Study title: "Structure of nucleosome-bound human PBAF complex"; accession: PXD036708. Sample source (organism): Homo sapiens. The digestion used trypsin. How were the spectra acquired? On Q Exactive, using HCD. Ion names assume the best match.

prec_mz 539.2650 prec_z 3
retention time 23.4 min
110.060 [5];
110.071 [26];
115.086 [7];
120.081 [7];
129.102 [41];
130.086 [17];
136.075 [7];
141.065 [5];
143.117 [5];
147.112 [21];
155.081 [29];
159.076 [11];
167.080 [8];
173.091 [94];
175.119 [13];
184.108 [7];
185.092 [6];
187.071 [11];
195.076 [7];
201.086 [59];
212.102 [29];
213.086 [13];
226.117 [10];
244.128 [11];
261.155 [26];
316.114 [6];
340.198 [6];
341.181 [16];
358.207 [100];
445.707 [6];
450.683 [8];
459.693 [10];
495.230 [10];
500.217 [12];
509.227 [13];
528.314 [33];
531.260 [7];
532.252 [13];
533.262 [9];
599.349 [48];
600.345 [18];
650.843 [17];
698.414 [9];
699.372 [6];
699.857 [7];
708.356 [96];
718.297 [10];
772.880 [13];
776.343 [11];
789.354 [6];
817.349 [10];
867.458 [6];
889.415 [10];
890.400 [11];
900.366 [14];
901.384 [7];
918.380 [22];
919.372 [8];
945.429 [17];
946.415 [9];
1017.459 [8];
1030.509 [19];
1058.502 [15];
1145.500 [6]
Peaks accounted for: 147.112 [y1 +K]; 261.155 [y2 +N]; 358.207 [y3 +P]; 528.314 [y5 +GI]; 599.349 [y6 +A]; 698.414 [y7 +V]; 650.843 [y12++]; 708.356 [y13++ +D]; 772.880 [y14++ +E]; 201.086 [b2 +AE]; 316.114 [b3 +D]; 918.380 [b8]; 459.693 [b8++]; 509.227 [b9++ +V]; 1145.500 [b11 +AG]; 129.102 [y1-H2O]; 130.086 [y1-NH3]; 244.128 [y2-NH3]; 340.198 [y3-H2O]; 341.181 [y3-NH3]; 900.366 [b8-H2O]; 450.683 [b8-H2O++]; 500.217 [b9-H2O++]; 173.091 [a2]; 533.262 [precursor-H2O+++]; 184.108 [int PN-CO]; 212.102 [int PN]
Possible identities:
  AEDTDRETVAGIPNK (0.99)
Elemental formula: C66H110N20O27 | Calculated mass: 1614.7849 Da | Mass error: -7.3 ppm | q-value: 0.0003 | Protein: AT-rich interactive domain-containing protein 2 (ARID2, Q68CP9) | Position in protein: 1519-1533 | Precursor neutral mass: 1614.773 Da | Specificity: one end was not made by the enzyme | Residues whose order the peaks leave open: T4-T8